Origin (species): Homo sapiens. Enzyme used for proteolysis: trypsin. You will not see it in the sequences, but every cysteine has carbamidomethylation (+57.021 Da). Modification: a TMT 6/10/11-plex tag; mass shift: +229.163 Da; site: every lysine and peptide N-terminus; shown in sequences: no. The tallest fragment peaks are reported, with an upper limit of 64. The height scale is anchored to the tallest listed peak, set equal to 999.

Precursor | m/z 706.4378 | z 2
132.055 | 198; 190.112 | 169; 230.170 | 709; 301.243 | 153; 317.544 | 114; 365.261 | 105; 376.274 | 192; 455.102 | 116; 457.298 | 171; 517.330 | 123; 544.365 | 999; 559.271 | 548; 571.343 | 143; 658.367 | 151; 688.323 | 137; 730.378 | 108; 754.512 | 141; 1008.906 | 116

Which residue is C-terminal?
Lysine, symbol K.

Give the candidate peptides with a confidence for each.
VQNSPIPAK (0.99)

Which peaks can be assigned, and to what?
230.170 whole tag; 301.243 a1; 376.274 y1; 457.298 b2; 544.365 y3; 571.343 b3; 658.367 b4; 754.512 y5